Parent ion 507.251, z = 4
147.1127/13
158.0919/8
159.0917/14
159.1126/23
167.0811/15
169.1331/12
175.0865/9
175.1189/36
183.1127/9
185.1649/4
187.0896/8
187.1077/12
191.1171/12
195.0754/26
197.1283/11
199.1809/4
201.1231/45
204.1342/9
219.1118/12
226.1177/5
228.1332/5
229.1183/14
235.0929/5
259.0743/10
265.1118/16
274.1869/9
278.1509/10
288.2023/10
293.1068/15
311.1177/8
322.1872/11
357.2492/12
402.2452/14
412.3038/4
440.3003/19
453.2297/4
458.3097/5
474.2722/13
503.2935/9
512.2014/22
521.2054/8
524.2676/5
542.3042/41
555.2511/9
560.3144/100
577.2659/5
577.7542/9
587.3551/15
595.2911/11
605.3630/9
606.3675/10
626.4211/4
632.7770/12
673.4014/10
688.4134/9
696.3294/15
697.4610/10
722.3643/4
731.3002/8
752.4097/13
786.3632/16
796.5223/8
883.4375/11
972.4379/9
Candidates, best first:
  [Delta:H(2)C(2)]-M[Oxidation]HTTFEHDIQALGTQVR 0.90
PTMs: an acetaldehyde adduct on the N-terminus and oxidation on M1; Monoisotopic mass: 2024.9738 Da; Backbone bonds with an ion: 9 of 16; Observed mass: 2024.975 Da
Fragment annotation:
147.1127/13 "?"
158.0919/8 "y1-NH3"
159.0917/14 "?"
159.1126/23 "?"
167.0811/15 "?"
169.1331/12 "?"
175.0865/9 "?"
175.1189/36 "y1"
183.1127/9 "?"
185.1649/4 "?"
187.0896/8 "?"
187.1077/12 "?"
191.1171/12 "?"
195.0754/26 "?"
197.1283/11 "?"
199.1809/4 "?"
201.1231/45 "?"
204.1342/9 "?"
219.1118/12 "?"
226.1177/5 "?"
228.1332/5 "?"
229.1183/14 "?"
235.0929/5 "?"
259.0743/10 "?"
265.1118/16 "?"
274.1869/9 "y2"
278.1509/10 "?"
288.2023/10 "?"
293.1068/15 "b2-H2O"
311.1177/8 "b2"
322.1872/11 "?"
357.2492/12 "?"
402.2452/14 "y3"
412.3038/4 "?"
440.3003/19 "?"
453.2297/4 "?"
458.3097/5 "?"
474.2722/13 "?"
503.2935/9 "y4"
512.2014/22 "b8-H2O(2+)"
521.2054/8 "b8(2+)"
524.2676/5 "?"
542.3042/41 "y5-H2O"
555.2511/9 "?"
560.3144/100 "y5"
577.2659/5 "?"
577.7542/9 "b9(2+)"
587.3551/15 "?"
595.2911/11 "?"
605.3630/9 "?"
606.3675/10 "?"
626.4211/4 "?"
632.7770/12 "b10-H2O(2+)"
673.4014/10 "y6"
688.4134/9 "?"
696.3294/15 "?"
697.4610/10 "?"
722.3643/4 "?"
731.3002/8 "?"
752.4097/13 "?"
786.3632/16 "?"
796.5223/8 "?"
883.4375/11 "?"
972.4379/9 "?"

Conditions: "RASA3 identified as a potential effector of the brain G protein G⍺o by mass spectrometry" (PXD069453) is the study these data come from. The sample originates from Mus musculus. Sample conditions: material: whole brain lysate immunoprecipitate; treatment: control IgG IP; extract: gel plug in-gel tryptic digest. Proteins were digested with trypsin. Data were collected on Q Exactive Plus.